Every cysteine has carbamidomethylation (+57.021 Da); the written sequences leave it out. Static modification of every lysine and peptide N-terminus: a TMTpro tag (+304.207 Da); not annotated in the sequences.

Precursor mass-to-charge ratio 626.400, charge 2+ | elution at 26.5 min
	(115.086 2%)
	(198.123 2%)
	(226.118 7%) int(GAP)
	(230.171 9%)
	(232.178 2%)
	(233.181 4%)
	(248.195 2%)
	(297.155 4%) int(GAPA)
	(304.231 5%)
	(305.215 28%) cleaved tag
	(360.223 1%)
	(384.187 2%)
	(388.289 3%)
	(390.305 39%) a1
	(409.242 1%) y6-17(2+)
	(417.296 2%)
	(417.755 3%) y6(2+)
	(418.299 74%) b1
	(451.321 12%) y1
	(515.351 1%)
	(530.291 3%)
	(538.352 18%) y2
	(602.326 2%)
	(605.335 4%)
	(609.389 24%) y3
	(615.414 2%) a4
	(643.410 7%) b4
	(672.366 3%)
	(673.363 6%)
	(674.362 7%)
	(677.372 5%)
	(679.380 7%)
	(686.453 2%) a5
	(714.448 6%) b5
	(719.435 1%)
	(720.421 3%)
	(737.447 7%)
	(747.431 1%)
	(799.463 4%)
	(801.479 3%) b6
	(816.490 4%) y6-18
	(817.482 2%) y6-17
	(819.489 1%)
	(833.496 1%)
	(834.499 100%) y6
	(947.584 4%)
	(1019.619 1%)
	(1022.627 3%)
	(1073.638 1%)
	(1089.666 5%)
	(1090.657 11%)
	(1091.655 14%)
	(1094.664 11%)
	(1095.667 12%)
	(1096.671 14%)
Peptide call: LGAPASK
Estimated confidence: 0.50
Precursor neutral mass: 1250.785 Da

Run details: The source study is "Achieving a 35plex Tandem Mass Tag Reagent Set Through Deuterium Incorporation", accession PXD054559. This one is from Homo sapiens. Digestion of the proteins employed trypsin. Tandem mass spectra were obtained by HCD.